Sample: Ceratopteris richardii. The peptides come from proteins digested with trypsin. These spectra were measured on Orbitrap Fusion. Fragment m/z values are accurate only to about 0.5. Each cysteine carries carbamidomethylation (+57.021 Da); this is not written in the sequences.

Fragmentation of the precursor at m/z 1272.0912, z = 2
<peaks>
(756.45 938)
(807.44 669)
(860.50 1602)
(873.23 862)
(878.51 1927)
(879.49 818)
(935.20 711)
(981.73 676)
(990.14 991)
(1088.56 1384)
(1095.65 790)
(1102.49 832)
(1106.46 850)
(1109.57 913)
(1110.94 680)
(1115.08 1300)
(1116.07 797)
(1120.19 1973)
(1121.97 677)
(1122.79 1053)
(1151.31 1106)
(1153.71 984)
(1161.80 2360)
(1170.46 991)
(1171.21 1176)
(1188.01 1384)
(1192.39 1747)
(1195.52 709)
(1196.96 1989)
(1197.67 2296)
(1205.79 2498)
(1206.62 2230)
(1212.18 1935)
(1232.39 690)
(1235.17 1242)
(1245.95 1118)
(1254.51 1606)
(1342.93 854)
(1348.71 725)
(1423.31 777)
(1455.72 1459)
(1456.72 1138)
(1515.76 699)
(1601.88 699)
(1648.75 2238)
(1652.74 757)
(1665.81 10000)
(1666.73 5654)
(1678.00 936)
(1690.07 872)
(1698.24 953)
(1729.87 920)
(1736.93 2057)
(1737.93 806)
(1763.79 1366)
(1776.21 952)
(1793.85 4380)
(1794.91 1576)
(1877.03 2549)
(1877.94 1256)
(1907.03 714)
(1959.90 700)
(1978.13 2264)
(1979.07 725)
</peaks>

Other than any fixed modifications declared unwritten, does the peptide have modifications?
Yes. Modification(s): oxidation on M13.

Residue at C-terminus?
That is asparagine (N).

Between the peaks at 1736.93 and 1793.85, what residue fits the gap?
Gap: 56.92 | Match: glycine (G) | Residue mass: 57.02

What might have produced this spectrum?
ADYASELGAPIIM(ox)HDYLTGGFTAN (99%)

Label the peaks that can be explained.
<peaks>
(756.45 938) none
(807.44 669) b8
(860.50 1602) b9-H2O
(873.23 862) none
(878.51 1927) b9
(879.49 818) b9 isotope
(935.20 711) none
(981.73 676) none
(990.14 991) none
(1088.56 1384) b11
(1095.65 790) none
(1102.49 832) none
(1106.46 850) none
(1109.57 913) none
(1110.94 680) none
(1115.08 1300) none
(1116.07 797) none
(1120.19 1973) b21 2+
(1121.97 677) none
(1122.79 1053) none
(1151.31 1106) none
(1153.71 984) none
(1161.80 2360) none
(1170.46 991) none
(1171.21 1176) none
(1188.01 1384) none
(1192.39 1747) none
(1195.52 709) y11
(1196.96 1989) none
(1197.67 2296) none
(1205.79 2498) none
(1206.62 2230) none
(1212.18 1935) none
(1232.39 690) none
(1235.17 1242) none
(1245.95 1118) none
(1254.51 1606) none
(1342.93 854) none
(1348.71 725) b13
(1423.31 777) none
(1455.72 1459) y13
(1456.72 1138) y13 isotope
(1515.76 699) none
(1601.88 699) none
(1648.75 2238) y15-NH3
(1652.74 757) none
(1665.81 10000) y15
(1666.73 5654) y15 isotope
(1678.00 936) none
(1690.07 872) none
(1698.24 953) none
(1729.87 920) none
(1736.93 2057) y16
(1737.93 806) y16 isotope
(1763.79 1366) b16
(1776.21 952) none
(1793.85 4380) y17
(1794.91 1576) y17 isotope
(1877.03 2549) b17
(1877.94 1256) b17 isotope
(1907.03 714) y18
(1959.90 700) b18-H2O
(1978.13 2264) b18
(1979.07 725) b18 isotope
</peaks>

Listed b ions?
b8, b9, b11, b13, b16, b17, b18 and b21.

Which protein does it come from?
Ribulose bisphosphate carboxylase large chain (rbcL, A0A097A054), residues 254 to 277 (other genes whose proteins hold it: 6).

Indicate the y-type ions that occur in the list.
y11, y13, y15, y16, y17 and y18.

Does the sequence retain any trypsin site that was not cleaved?
There are none.